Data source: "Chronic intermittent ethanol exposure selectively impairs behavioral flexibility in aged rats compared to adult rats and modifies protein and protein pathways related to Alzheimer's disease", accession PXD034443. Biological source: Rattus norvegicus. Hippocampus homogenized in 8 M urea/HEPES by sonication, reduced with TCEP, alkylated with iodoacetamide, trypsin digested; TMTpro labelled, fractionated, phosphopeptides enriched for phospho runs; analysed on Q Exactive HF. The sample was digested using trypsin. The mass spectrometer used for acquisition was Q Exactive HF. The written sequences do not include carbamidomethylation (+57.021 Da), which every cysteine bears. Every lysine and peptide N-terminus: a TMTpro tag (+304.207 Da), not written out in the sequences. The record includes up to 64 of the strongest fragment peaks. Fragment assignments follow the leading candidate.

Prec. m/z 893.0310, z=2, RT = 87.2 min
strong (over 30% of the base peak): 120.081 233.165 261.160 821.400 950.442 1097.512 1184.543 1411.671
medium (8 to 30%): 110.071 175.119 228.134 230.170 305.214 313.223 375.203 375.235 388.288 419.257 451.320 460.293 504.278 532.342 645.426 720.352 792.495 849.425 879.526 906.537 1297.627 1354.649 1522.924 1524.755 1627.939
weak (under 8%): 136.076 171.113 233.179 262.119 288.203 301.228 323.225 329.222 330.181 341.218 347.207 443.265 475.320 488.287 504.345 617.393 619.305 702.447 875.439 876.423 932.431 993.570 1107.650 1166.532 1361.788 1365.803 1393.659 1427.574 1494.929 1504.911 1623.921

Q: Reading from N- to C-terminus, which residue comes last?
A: F = phenylalanine.

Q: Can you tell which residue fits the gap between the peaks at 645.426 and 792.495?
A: gap=147.069; residue=phenylalanine (F); residue mass=147.068

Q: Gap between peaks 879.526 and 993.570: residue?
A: The gap amounts to 114.044; the matching residue is asparagine (N) at residue mass 114.043.

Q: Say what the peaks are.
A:
120.081: Imm-F
305.214: cleaved tag
419.257: b(1)
488.287: y(6)-H2O++
504.345: a(2)
532.342: b(2)
645.426: b(3)
792.495: b(4)
879.526: y(5)
906.537: b(5)
993.570: y(6)
1494.929: a(8)
1504.911: b(8)-H2O
1522.924: b(8)

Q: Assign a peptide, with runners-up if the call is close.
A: NLLFNPSKPF (confidence 0.99)

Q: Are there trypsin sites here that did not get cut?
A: Zero.

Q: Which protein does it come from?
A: Neurofibromin (Nf1, P97526), residues 355 to 364.